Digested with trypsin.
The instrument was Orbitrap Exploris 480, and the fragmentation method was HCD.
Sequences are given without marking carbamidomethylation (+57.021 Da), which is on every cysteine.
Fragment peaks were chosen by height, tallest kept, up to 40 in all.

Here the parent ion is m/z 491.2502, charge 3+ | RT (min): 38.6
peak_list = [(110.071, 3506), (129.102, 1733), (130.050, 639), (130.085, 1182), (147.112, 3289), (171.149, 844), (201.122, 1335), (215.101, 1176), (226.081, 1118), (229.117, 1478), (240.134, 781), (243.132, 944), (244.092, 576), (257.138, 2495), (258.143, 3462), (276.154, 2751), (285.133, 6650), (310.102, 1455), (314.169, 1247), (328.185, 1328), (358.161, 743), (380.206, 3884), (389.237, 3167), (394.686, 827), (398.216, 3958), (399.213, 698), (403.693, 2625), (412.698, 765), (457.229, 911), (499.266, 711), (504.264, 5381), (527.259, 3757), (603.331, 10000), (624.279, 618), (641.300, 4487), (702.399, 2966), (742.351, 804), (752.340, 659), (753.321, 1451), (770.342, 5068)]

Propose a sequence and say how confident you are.
HFLENEVVDLEK (secure)

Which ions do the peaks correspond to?
603.331,y5
285.133,b2
504.264,y4
770.342,b6
641.300,b5
398.216,b3
380.206,b3-H2O
527.259,b4
110.071,imm(H)
258.143,y2-H2O
147.112,y1
389.237,y3
702.399,y6
276.154,y2
257.138,a2
129.102,y1-H2O
229.117,internal-EV
753.321,b6-NH3
201.122,internal-EV-CO
328.185,internal-EVV
314.169,internal-VVD
130.085,y1-NH3
215.101,internal-VD
226.081,internal-EN-H2O
243.132,internal-LE
457.229,internal-VDLE
742.351,a6
358.161,internal-DLE
499.266,a4
624.279,b5-NH3
244.092,internal-EN

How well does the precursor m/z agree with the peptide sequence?
The m/z calculates to 491.2524, so the error is -4.5 ppm.